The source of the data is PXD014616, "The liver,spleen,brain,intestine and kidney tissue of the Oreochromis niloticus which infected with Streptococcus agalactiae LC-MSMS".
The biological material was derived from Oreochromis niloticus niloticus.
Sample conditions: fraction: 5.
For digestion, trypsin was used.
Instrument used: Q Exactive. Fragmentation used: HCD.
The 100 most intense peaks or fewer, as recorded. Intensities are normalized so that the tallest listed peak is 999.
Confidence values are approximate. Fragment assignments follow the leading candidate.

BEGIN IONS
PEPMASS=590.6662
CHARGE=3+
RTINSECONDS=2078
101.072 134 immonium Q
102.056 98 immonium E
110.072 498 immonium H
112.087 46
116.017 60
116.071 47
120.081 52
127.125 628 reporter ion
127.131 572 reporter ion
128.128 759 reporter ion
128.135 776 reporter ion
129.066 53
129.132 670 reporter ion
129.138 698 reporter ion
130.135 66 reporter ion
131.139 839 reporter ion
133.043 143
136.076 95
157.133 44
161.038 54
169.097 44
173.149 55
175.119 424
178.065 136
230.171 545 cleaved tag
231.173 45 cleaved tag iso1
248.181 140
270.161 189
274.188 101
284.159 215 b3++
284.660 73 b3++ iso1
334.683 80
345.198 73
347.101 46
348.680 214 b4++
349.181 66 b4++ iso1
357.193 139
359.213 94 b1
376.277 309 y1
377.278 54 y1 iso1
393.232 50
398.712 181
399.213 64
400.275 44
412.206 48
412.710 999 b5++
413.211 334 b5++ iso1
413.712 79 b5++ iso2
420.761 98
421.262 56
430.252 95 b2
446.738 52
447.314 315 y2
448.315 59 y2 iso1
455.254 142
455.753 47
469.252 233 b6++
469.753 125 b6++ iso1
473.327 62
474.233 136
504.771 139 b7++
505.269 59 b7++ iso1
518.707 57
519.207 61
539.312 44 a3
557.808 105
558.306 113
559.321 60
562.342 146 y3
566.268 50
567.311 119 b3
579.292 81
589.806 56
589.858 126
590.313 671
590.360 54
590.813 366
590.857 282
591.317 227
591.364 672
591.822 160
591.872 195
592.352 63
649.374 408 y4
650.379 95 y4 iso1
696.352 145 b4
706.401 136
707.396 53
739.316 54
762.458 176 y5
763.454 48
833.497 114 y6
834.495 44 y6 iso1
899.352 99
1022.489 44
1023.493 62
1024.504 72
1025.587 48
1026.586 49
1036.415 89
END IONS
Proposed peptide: [TMT6plex]-EAHEQLAISDAK[TMT6plex] - 99%
Monoisotopic mass: 1768.9725 Da | Share of listed intensity explained: 61% | Bonds covered: 11 of 11 | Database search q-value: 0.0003 | From protein: Nucleolar protein 58 (NOP58, I3K650) | Location: 83-94 | Taxon: Oreochromis niloticus